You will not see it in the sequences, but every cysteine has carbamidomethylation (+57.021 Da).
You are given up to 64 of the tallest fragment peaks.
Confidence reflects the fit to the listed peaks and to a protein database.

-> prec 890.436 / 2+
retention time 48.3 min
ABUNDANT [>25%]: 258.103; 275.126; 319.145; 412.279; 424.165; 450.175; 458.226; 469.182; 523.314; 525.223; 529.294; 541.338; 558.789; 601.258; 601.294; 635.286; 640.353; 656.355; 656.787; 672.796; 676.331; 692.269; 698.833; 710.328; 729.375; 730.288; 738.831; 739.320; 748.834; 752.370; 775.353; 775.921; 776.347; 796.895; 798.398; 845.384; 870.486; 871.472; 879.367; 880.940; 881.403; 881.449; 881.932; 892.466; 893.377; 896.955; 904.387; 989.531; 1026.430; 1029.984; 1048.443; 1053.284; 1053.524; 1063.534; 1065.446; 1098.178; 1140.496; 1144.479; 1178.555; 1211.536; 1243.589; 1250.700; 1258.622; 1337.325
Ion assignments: 635.286 = y5; 748.834 = y14++; 775.353 = y15-H2O++; 870.486 = b9-H2O; 881.932 = precursor-NH3++; 1140.496 = y10; 1211.536 = y11
Peptide candidates: {"VLAVGEATFDAAEMEAR": "90%"}
Chemical formula: C76H122N20O27S
Theoretical neutral mass: 1778.8509 Da
Cleavages seen: 4 of 16
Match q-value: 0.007
Species: Candidatus Lokiarchaeum
Measured neutral mass: 1778.857 Da
Order taken from the database: V1-A3, V4-E6, T8-A12, E13-R17

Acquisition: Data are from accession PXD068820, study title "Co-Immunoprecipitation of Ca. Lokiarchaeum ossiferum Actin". The sample material stems from Candidatus Lokiarchaeum ossiferum. Protease for the digest: trypsin. The data come from timsTOF HT.